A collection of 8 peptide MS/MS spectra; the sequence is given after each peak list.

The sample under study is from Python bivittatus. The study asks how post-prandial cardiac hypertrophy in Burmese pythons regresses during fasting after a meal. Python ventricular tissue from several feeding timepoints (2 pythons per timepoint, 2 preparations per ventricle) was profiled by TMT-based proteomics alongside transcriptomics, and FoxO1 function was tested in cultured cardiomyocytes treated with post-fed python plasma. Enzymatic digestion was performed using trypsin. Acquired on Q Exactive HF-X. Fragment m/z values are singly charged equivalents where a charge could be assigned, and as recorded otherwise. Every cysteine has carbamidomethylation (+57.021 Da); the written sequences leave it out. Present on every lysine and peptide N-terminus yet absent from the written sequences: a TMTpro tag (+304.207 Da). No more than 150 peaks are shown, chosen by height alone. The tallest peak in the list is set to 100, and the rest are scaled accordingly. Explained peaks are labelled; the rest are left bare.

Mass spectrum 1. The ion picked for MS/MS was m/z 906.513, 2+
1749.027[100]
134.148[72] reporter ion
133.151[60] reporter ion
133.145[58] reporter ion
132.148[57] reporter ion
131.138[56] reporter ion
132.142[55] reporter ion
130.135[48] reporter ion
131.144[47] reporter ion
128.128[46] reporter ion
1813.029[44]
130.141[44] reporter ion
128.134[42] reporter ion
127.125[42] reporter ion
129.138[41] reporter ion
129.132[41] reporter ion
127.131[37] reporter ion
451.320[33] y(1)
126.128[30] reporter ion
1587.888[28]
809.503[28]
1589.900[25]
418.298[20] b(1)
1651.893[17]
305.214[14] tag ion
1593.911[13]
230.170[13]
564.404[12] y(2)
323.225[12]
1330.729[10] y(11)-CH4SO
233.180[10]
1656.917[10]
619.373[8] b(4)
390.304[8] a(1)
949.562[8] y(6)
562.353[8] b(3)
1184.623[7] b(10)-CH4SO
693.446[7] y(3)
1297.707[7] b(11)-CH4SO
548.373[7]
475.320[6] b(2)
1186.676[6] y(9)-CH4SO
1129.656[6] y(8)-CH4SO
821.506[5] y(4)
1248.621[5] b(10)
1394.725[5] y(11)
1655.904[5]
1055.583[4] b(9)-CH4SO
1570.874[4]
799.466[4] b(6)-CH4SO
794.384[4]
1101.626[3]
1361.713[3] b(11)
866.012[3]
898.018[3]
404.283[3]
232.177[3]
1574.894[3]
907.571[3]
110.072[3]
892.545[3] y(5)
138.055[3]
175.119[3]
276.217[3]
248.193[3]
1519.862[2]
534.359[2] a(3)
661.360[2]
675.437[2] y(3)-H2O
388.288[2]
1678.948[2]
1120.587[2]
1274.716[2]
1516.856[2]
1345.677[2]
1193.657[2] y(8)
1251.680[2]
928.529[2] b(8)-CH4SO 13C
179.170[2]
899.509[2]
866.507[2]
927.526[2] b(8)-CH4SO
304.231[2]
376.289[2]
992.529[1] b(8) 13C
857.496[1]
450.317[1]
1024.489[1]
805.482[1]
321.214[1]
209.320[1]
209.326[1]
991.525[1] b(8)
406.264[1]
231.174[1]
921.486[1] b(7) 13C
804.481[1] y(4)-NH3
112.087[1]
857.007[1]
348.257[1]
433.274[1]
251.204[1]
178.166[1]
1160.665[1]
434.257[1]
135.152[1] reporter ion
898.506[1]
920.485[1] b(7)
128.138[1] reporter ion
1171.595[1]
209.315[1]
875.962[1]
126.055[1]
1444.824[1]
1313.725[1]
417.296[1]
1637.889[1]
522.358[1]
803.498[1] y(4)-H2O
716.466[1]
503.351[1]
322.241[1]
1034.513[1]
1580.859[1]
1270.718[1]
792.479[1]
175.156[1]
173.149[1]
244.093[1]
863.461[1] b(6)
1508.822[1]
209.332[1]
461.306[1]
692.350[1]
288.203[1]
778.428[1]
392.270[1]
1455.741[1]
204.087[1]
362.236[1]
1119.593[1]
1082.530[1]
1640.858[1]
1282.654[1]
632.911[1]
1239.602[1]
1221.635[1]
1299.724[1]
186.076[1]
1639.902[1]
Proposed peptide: LGSGPM(ox)GAQEIK
Match confidence: firm
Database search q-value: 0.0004
Taxon: Python bivittatus

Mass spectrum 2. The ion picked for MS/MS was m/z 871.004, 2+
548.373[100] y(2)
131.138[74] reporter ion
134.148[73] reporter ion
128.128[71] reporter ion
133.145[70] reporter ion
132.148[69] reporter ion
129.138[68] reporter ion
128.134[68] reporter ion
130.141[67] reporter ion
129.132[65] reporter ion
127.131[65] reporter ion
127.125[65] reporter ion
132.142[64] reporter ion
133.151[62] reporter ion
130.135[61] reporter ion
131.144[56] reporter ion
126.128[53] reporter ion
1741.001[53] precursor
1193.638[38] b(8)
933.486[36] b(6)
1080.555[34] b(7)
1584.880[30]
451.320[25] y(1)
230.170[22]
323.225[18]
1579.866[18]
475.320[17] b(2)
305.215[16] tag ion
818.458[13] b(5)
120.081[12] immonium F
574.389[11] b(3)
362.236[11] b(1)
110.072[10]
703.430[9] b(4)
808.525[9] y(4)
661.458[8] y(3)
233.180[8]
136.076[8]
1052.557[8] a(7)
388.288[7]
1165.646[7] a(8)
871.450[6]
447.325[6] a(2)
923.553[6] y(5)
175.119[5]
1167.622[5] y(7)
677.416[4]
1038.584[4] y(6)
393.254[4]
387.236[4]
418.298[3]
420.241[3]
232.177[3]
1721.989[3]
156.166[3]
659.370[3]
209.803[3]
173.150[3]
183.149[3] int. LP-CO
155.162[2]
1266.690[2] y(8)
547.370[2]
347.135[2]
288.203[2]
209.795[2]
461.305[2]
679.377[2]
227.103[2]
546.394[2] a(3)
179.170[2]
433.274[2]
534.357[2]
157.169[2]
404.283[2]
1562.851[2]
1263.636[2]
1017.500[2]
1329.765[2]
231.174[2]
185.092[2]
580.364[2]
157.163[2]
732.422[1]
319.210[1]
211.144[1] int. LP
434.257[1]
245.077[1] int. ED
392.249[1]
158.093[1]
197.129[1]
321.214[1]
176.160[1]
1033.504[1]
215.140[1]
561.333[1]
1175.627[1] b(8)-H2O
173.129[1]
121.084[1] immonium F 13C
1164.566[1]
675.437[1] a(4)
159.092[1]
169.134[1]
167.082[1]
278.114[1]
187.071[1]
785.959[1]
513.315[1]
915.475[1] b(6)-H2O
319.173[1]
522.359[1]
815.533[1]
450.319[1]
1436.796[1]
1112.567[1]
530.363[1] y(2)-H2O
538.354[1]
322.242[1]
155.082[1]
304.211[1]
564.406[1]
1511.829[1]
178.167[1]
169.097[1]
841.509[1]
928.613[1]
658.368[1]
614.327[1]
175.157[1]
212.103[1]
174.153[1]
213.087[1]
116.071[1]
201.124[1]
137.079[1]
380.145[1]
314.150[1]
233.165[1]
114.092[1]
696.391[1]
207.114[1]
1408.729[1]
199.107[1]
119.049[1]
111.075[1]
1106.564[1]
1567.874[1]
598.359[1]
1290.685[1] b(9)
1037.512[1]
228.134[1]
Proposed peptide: GLVEDDFLPK
Match confidence: firm
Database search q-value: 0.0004
Taxon: Python bivittatus

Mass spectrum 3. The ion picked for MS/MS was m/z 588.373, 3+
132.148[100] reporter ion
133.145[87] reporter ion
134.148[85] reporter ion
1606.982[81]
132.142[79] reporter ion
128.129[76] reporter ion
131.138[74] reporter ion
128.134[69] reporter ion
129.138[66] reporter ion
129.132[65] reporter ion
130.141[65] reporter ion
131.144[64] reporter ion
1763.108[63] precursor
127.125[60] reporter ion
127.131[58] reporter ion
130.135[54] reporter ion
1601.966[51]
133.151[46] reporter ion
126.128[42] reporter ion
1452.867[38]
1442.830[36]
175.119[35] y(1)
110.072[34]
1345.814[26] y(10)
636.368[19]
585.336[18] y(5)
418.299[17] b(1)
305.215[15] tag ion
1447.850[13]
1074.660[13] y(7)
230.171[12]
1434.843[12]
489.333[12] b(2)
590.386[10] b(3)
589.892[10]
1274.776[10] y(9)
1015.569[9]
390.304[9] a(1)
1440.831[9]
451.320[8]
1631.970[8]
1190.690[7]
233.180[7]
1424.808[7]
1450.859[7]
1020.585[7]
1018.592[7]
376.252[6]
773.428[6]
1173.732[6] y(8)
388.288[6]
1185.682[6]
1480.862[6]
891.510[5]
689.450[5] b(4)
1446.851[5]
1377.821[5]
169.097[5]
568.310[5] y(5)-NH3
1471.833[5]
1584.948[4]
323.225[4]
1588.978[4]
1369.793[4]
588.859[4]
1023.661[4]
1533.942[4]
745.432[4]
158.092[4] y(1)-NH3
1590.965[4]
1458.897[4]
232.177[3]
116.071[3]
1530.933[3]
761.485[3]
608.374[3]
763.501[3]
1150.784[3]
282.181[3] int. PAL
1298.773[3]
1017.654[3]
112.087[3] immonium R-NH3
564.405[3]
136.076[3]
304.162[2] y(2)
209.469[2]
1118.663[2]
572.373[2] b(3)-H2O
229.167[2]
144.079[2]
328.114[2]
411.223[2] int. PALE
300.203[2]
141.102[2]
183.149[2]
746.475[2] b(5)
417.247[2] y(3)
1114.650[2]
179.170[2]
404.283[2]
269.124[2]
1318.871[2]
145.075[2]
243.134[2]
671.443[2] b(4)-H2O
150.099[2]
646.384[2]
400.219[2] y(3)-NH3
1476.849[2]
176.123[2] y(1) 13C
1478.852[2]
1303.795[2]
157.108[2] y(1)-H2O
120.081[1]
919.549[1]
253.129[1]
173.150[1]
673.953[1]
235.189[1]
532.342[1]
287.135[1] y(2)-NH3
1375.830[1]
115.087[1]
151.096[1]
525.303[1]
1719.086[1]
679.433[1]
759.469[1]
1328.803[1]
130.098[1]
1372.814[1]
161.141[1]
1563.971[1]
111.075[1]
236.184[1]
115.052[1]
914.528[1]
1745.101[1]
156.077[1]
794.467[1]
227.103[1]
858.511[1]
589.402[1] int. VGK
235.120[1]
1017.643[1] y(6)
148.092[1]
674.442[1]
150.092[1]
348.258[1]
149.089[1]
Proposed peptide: IATVGKPALER
Match confidence: firm
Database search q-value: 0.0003
Taxon: Python bivittatus

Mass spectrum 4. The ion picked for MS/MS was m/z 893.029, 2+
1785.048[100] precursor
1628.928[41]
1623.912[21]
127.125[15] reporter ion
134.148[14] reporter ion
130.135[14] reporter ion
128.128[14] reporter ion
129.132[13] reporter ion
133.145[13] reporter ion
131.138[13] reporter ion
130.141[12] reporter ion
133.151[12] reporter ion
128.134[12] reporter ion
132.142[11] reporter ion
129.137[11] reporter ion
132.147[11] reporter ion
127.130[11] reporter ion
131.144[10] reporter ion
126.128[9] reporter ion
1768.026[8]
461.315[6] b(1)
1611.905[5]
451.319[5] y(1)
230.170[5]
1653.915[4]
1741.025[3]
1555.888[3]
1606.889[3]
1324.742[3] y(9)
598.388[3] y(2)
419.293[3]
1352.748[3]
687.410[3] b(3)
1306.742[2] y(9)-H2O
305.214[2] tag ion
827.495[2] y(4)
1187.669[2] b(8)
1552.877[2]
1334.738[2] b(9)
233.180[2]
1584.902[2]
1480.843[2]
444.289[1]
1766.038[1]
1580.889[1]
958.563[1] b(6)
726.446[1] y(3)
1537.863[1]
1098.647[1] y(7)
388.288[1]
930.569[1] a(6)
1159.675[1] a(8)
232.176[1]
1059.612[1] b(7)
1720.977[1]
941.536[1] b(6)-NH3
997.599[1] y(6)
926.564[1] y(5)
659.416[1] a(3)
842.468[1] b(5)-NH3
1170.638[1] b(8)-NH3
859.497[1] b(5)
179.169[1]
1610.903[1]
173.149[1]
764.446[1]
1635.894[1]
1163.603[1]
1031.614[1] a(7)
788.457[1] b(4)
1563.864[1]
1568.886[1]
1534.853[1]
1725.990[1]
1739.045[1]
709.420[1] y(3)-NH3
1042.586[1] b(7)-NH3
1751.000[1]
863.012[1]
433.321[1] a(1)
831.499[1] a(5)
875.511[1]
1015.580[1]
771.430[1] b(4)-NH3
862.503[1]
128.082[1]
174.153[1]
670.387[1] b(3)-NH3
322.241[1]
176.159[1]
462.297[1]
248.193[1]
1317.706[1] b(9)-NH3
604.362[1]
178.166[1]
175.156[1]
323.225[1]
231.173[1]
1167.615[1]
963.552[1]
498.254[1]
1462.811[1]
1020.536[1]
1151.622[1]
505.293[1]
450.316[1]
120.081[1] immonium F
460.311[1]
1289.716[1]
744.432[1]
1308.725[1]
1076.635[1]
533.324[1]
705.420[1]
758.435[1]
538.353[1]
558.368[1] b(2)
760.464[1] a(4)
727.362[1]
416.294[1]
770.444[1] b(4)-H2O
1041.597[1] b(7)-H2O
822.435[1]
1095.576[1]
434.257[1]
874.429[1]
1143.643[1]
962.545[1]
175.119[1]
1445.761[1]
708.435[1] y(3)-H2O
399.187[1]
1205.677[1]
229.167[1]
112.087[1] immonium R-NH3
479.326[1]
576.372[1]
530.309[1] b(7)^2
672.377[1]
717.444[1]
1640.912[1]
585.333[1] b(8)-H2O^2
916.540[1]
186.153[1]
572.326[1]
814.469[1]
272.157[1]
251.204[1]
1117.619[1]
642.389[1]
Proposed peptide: RPETAVTQFK
Match confidence: good
Runners-up: RPETVATQFK, speculative
Different peptides fit this precursor.
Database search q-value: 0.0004
Taxon: Python bivittatus

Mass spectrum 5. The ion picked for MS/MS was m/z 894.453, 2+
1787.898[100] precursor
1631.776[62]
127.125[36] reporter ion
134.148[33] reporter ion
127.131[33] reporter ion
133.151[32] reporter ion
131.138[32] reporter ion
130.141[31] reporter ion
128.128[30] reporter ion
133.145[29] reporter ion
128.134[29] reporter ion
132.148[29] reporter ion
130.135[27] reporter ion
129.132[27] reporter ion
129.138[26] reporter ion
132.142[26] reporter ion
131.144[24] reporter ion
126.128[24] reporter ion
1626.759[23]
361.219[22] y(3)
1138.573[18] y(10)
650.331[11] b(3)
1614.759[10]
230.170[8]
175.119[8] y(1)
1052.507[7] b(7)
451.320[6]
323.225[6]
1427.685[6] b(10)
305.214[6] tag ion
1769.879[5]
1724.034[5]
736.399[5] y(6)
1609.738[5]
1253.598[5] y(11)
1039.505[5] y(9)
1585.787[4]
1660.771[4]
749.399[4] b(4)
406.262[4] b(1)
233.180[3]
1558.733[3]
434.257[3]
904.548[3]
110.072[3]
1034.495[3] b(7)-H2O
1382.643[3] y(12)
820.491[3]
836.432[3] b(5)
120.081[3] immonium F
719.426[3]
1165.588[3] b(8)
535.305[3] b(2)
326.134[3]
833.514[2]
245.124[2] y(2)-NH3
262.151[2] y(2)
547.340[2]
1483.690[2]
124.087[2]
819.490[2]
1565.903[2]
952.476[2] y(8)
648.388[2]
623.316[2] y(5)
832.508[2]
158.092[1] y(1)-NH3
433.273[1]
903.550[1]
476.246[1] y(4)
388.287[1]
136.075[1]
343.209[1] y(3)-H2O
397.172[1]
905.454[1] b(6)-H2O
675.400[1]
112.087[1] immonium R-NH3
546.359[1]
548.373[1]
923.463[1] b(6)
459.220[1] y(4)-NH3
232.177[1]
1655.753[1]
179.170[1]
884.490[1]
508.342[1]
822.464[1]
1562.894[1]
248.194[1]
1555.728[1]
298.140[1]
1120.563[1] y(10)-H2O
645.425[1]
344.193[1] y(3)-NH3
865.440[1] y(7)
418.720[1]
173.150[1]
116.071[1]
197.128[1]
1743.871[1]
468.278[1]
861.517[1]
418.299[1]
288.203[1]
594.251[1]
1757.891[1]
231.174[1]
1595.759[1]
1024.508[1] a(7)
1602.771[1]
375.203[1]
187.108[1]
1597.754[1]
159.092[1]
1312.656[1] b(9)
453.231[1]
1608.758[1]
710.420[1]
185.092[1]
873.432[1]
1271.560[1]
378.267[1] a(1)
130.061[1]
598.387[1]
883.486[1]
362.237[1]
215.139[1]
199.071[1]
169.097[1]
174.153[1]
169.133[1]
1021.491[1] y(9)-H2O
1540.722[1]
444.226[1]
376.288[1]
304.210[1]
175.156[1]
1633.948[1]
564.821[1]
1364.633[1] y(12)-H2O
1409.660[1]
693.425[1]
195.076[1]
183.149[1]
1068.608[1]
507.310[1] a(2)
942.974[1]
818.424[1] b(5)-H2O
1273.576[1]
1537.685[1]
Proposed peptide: TEDVSSEIFDVSR
Match confidence: firm
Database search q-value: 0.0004
Taxon: Python bivittatus

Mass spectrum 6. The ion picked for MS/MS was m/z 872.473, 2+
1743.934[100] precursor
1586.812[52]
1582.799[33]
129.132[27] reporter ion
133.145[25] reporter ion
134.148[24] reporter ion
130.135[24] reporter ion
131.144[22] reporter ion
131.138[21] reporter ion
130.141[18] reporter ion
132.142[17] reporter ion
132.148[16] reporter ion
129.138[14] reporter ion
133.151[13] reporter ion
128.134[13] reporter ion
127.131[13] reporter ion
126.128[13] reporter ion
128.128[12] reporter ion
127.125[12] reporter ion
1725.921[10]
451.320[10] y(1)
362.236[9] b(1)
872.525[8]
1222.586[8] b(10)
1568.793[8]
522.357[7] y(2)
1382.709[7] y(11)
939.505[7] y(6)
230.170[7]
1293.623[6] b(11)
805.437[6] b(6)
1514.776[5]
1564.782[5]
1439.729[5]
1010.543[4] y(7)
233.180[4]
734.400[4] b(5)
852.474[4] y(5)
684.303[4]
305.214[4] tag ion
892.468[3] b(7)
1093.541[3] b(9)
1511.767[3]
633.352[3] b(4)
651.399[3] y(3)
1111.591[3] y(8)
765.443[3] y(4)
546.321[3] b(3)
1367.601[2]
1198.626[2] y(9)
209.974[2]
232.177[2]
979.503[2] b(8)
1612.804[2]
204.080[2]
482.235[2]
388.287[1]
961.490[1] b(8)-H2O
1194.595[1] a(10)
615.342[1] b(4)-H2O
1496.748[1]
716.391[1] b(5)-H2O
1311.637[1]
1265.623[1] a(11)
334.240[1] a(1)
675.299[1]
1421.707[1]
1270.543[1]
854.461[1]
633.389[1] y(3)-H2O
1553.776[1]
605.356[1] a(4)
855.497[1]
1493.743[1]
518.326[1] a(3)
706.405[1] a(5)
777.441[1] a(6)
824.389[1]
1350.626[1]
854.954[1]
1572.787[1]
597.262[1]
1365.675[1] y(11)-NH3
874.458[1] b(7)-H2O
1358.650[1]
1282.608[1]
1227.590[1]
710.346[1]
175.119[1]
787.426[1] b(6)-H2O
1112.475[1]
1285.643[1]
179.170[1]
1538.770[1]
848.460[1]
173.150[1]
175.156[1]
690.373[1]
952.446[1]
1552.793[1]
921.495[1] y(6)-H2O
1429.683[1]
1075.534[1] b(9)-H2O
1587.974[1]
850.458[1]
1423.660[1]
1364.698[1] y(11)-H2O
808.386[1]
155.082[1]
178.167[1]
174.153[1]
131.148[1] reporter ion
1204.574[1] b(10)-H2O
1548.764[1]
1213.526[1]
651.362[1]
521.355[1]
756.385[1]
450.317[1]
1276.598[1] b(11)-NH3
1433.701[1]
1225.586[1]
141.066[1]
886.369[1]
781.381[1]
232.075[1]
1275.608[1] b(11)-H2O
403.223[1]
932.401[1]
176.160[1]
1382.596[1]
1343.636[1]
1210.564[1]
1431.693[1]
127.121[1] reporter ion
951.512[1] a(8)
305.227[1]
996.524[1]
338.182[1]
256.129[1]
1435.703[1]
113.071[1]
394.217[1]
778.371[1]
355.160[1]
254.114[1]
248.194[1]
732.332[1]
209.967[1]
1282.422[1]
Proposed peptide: GPSSTASSNEAK
Match confidence: firm
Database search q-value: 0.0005
Taxon: Python bivittatus

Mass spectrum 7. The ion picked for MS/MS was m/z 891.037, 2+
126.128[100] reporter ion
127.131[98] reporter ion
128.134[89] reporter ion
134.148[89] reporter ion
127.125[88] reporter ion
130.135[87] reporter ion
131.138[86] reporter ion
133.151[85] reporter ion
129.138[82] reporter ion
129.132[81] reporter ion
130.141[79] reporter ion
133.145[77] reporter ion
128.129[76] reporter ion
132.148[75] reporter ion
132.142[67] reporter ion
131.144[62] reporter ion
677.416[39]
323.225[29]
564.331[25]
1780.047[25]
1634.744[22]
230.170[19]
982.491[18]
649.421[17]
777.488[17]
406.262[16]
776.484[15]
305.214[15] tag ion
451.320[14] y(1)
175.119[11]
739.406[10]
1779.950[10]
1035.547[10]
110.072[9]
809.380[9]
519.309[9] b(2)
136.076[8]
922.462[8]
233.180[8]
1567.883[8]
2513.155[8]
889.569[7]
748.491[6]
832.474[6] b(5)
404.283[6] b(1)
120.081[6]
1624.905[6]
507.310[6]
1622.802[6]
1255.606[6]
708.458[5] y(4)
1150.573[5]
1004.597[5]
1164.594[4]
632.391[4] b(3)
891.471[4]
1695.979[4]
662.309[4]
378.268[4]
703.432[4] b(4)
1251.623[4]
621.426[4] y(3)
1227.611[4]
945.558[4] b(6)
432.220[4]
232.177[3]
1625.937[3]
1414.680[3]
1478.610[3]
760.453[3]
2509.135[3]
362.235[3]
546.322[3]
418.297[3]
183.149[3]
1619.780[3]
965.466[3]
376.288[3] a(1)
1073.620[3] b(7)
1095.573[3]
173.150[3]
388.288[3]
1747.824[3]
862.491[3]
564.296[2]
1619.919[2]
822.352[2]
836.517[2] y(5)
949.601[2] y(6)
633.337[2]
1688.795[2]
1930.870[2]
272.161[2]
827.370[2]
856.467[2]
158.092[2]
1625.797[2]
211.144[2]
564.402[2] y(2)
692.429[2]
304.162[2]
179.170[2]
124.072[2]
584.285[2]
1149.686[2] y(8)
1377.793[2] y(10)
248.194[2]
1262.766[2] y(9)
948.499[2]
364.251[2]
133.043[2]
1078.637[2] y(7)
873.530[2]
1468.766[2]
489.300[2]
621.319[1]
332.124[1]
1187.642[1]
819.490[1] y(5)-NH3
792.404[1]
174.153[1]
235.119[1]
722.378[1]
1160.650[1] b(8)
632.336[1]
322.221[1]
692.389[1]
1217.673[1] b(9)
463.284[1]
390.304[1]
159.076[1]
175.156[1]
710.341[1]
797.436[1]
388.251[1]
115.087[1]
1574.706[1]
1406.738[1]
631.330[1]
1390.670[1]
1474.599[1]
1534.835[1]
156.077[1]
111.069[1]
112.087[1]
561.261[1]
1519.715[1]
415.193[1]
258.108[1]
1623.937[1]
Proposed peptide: VDIAELQSGLK
Match confidence: good
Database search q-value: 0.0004
Taxon: Python bivittatus

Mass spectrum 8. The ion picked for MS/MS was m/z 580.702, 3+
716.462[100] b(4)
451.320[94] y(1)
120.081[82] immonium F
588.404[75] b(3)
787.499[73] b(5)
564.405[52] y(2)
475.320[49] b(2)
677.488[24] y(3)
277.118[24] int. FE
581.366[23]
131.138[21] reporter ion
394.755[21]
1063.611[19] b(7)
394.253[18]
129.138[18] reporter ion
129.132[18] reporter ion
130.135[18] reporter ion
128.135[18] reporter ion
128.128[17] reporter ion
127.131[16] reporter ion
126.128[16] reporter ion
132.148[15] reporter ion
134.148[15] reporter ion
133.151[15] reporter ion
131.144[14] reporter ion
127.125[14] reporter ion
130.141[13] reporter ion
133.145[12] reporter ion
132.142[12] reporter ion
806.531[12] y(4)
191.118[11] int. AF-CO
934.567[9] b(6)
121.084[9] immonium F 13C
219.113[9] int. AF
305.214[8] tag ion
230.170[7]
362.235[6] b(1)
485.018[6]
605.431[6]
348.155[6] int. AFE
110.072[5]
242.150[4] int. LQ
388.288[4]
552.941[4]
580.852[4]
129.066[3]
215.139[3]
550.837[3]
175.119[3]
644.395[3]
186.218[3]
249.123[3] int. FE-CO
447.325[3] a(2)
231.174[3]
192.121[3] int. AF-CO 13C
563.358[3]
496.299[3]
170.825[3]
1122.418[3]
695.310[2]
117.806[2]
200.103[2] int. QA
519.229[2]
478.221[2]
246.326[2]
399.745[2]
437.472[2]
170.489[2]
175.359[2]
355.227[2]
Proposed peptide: GLLQAFELLK
Match confidence: firm
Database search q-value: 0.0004
Taxon: Python bivittatus